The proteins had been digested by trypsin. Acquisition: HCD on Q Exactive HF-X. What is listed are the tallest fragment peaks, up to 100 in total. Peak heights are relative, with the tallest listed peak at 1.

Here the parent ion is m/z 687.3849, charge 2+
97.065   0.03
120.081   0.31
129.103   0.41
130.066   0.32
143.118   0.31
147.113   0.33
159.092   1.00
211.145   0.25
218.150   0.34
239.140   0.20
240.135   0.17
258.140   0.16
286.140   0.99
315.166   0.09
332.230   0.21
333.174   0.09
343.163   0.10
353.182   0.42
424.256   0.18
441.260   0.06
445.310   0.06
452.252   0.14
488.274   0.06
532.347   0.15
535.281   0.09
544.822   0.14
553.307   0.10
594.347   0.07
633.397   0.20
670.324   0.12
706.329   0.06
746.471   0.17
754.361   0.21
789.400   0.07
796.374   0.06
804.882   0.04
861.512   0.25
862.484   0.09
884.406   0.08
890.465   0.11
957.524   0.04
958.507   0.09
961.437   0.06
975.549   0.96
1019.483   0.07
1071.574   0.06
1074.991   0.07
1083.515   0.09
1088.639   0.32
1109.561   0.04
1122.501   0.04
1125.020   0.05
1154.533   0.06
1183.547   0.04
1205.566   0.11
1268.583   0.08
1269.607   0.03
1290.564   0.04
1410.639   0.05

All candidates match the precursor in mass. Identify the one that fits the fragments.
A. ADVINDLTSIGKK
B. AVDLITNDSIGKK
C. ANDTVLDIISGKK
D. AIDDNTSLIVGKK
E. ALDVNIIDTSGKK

Answer: A
The number of matched b and y ions is 13 for A, 9 for B, 3 for C, 2 for D and 5 for E.

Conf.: 0.99
Assignments:
y1-H2O: 129.10
y1: 147.11
a3: 258.14
b3: 286.14
y3: 332.23
internal IND: 343.16
y4: 445.31
y9++: 488.27
y5: 532.35
y10++: 544.82
y11++: 594.35
y6: 633.40
y7: 746.47
y8: 861.51
y9-H2O: 957.52
y9-NH3: 958.51
y9: 975.55
y10: 1088.64